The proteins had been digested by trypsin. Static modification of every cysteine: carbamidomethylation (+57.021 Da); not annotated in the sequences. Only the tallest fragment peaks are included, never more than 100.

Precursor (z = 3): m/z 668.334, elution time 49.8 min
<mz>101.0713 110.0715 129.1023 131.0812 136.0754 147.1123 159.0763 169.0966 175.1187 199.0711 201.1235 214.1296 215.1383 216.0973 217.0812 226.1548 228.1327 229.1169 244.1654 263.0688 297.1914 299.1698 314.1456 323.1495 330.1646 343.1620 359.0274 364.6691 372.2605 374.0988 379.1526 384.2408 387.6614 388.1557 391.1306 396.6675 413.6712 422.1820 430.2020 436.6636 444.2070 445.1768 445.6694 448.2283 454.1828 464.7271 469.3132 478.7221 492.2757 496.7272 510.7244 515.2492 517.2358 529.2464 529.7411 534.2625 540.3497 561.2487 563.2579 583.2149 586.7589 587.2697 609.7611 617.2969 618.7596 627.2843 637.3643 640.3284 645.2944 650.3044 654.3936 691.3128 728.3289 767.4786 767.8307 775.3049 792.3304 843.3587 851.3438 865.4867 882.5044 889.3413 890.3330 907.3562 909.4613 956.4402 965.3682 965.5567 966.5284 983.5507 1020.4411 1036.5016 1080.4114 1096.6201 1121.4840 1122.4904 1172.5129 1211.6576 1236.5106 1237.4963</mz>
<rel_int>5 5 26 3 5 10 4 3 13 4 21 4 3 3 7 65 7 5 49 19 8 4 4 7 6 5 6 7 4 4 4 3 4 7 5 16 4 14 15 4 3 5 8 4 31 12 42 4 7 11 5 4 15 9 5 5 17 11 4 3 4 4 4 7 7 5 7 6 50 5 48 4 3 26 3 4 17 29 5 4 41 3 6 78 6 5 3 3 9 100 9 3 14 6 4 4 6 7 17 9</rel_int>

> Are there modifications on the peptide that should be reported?
Yes; oxidation on M7.

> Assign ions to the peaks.
147.11 y1 +K, 244.17 y2 +P, 372.26 y3 +K, 469.31 y4 +P, 540.35 y5 +A, 654.39 y6 +N, 767.48 y7 +I, 384.24 y7++, 882.50 y8 +D, 983.55 y9 +T, 492.28 y9++, 1096.62 y10 +I, 1211.66 y11 +D, 214.13 b2 +GR, 430.20 b4 +SE, 517.24 b5 +S, 645.29 b6 +Q, 323.15 b6++, 792.33 b7 +M(+15.99), 396.67 b7++, 907.36 b8 +D, 454.18 b8++, 1020.44 b9 +I, 510.72 b9++, 1121.48 b10 +T, 561.25 b10++, 1236.51 b11 +D, 618.76 b11++, 129.10 y1-H2O, 226.15 y2-H2O, 637.36 y6-NH3, 865.49 y8-NH3, 966.53 y9-NH3, 627.28 b6-H2O, 314.15 b6-H2O++, 728.33 b7-CH4SO, 775.30 b7-NH3, 387.66 b7-H2O++, 388.16 b7-NH3++, 843.36 b8-CH4SO, 889.34 b8-H2O, 890.33 b8-NH3, 445.18 b8-H2O++, 445.67 b8-NH3++, 956.44 b9-CH4SO, 1172.51 b11-CH4SO, 609.76 b11-H2O++, 617.30 a6, 169.10 int AP, 199.07 int SE-H2O, 201.12 int DI-CO, 215.14 int IT, 216.10 int SQ, 217.08 int SE, 228.13 int IN, 229.12 int DI, 263.07 int M(+15.99)D, 297.19 int APK, 299.17 int INA, 330.16 int DIT, 343.16 int DIN, 391.13 int QM(+15.99)D, 444.21 int TDIN, 101.07 imm Q, 1122.49 b10 13C

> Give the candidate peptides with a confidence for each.
#1 GRSESQM(+15.99)DITDINAPKPK (99%)

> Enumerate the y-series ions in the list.
y1, y2, y3, y4, y5, y6, y7, y8, y9, y10 and y11.